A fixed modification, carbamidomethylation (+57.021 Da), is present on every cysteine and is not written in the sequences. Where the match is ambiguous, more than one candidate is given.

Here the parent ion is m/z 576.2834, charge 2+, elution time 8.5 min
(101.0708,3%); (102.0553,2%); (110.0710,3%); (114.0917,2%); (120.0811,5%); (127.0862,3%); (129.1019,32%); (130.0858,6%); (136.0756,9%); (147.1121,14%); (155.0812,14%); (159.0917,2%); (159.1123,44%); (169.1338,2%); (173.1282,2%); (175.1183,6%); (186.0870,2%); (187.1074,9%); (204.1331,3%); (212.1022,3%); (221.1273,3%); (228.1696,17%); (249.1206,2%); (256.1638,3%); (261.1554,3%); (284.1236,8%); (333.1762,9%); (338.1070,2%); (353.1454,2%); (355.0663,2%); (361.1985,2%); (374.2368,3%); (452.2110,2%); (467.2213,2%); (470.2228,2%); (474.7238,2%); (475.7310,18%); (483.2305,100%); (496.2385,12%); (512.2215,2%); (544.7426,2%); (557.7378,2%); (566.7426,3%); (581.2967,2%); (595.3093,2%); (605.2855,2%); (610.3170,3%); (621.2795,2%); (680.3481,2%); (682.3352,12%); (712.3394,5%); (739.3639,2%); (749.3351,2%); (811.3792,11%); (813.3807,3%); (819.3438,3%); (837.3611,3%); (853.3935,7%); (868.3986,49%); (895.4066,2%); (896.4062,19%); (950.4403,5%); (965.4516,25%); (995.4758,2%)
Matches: {"SVPGESVYGEK": "confident"}
Mods: none
Error: +1.4 ppm
Cleavages seen: 8 of 10
Measured neutral mass: 1150.552 Da
Annotated peaks:
(101.0708,3%) none; (102.0553,2%) imm. E; (110.0710,3%) none; (114.0917,2%) none; (120.0811,5%) none; (127.0862,3%) int. PG-CO; (129.1019,32%) y1-H2O; (130.0858,6%) y1-NH3; (136.0756,9%) imm. Y; (147.1121,14%) y1; (155.0812,14%) int. PG; (159.0917,2%) none; (159.1123,44%) a2; (169.1338,2%) none; (173.1282,2%) none; (175.1183,6%) none; (186.0870,2%) none; (187.1074,9%) b2; (204.1331,3%) none; (212.1022,3%) none; (221.1273,3%) none; (228.1696,17%) none; (249.1206,2%) none; (256.1638,3%) a3; (261.1554,3%) none; (284.1236,8%) int. PGE; (333.1762,9%) y3; (338.1070,2%) none; (353.1454,2%) none; (355.0663,2%) none; (361.1985,2%) none; (374.2368,3%) none; (452.2110,2%) b5-H2O; (467.2213,2%) none; (470.2228,2%) b5; (474.7238,2%) y9-NH3^2; (475.7310,18%) none; (483.2305,100%) y9^2; (496.2385,12%) y4; (512.2215,2%) none; (544.7426,2%) none; (557.7378,2%) none; (566.7426,3%) none; (581.2967,2%) none; (595.3093,2%) y5; (605.2855,2%) none; (610.3170,3%) none; (621.2795,2%) none; (680.3481,2%) none; (682.3352,12%) y6; (712.3394,5%) none; (739.3639,2%) none; (749.3351,2%) none; (811.3792,11%) y7; (813.3807,3%) none; (819.3438,3%) none; (837.3611,3%) none; (853.3935,7%) none; (868.3986,49%) y8; (895.4066,2%) none; (896.4062,19%) none; (950.4403,5%) none; (965.4516,25%) y9; (995.4758,2%) none

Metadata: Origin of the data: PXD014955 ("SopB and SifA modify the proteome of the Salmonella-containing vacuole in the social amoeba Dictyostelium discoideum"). The study covers Dictyostelium discoideum and Salmonella enterica subsp. enterica serovar Typhimurium str. 14028S. The sample: fraction: gel slice 7. The proteins underwent trypsin digestion. Fragmentation was carried out by HCD, with Q Exactive as the instrument.